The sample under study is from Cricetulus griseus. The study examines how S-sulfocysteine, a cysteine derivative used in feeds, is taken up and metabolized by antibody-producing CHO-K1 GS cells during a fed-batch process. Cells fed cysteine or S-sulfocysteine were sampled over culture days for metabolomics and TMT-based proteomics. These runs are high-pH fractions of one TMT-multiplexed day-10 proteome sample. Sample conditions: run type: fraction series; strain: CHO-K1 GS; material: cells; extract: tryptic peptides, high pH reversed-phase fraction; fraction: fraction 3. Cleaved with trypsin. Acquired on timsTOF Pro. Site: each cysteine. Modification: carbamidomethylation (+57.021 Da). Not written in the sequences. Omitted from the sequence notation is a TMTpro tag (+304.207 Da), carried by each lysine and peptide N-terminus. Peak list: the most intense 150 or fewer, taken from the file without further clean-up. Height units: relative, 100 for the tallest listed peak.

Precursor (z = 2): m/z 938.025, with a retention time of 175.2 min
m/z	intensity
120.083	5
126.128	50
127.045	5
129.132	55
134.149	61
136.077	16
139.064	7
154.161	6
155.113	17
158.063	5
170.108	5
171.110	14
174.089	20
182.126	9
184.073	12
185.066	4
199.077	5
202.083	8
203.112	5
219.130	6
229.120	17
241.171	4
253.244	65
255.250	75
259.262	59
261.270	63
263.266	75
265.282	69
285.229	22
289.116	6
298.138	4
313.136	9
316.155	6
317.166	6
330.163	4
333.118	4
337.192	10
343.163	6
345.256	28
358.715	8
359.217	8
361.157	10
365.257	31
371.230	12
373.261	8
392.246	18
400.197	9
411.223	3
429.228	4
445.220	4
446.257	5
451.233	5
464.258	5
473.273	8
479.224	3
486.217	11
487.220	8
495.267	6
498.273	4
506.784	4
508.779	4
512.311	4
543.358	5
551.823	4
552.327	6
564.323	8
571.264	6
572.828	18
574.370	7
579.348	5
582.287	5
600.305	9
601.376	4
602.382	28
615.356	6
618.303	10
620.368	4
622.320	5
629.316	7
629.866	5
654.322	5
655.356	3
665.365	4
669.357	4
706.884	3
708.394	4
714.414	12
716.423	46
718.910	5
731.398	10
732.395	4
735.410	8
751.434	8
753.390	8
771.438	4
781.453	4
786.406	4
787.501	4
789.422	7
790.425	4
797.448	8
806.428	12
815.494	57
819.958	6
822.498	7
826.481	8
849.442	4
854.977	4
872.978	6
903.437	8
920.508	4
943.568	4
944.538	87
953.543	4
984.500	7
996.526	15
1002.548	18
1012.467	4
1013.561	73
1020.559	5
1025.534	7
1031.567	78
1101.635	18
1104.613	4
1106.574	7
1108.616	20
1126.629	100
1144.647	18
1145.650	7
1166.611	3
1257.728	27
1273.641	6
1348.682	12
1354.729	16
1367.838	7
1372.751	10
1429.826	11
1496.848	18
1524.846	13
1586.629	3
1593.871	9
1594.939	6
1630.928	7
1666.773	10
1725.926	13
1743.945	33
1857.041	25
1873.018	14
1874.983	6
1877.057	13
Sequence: SPINVESLLDGLNSL
Posterior probability: 0.99
Modified residues: only the fixed ones
Cleavages seen: 12 of 14
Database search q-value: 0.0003
Protein's organism: Cricetulus griseus
Measured neutral mass: 1874.035 Da
Specificity: one end was not made by the enzyme
Order not fixed by the main ion series: P2-I3, L12-N13
Fragment ions: 126.128 reporter, 129.132 reporter, 134.149 reporter, 219.130 y2, 316.155 y3-NH3, 330.163 internal ESL, 343.163 internal NVE, 392.246 b1, 429.228 y4-NH3, 446.257 y4, 600.305 y6-H2O, 602.382 b3, 618.303 y6, 716.423 b4, 731.398 y7, 732.395 y7 13C, 787.501 a5, 815.494 b5, 826.481 y8-H2O, 944.538 b6, 1013.561 b7-H2O, 1031.567 b7, 1126.629 b8-H2O, 1144.647 b8, 1145.650 b8 13C, 1257.728 b9, 1273.641 y12, 1354.729 b10-H2O, 1372.751 b10, 1524.846 b12-H2O, 1725.926 b14-H2O, 1743.945 b14